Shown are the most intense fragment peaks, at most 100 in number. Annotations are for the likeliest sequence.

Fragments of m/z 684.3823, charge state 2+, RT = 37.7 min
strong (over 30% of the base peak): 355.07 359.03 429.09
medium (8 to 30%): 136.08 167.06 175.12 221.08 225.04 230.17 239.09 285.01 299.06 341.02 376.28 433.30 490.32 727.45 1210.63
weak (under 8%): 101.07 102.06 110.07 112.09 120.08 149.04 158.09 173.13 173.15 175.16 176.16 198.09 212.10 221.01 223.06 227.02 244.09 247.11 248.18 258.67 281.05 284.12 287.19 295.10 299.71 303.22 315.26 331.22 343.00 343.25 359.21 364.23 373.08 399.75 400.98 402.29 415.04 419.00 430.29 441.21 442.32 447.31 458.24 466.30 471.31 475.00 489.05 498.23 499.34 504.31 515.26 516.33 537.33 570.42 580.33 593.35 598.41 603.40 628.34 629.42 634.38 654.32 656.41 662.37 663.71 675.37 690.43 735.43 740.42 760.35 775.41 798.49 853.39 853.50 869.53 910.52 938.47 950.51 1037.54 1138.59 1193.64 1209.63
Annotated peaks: 175.12 [y1 +R] | 458.24 [y4 +PGE] | 515.26 [y5 +G] | 628.34 [y6 +L] | 775.41 [y7 +F] | 938.47 [y8 +Y] | 1037.54 [y9 +V] | 331.22 [b1 +[+229.1629]-T] | 430.29 [b2 +V] | 593.35 [b3 +Y] | 740.42 [b4 +F] | 853.50 [b5 +L] | 910.52 [b6 +G] | 1193.64 [b9 +PGE] | 158.09 [y1-17] | 441.21 [y4-17] | 498.23 [y5-17] | 303.22 [a1] | 402.29 [a2] | 675.37 [parent-18^2] | 102.06 [E immonium] | 112.09 [R-17 immonium] | 120.08 [F immonium] | 136.08 [Y immonium] | 230.17 [cleaved tag]
Shortlist: {"[+229.1629]-TVYFLGPGER": "high"}
Theoretical neutral mass: 1366.7448 Da | Error: +3.8 ppm | Intensity explained: 19% | Protein match: 4-hydroxy-tetrahydrodipicolinate reductase (dapB, A0ABX6NEU1) | Protein's organism: Oceanidesulfovibrio marinus | Peptide ends: one end was not made by the enzyme | Residues the ladder does not order: P7-E9

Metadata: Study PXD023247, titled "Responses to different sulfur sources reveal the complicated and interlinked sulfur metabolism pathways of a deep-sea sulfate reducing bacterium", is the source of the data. The analysed material came from Oceanidesulfovibrio marinus. Sample details: run type: fraction series; strain: CS1; material: cells. Digestion protease: trypsin. Fragment spectra were generated by HCD and measured on Q Exactive Plus.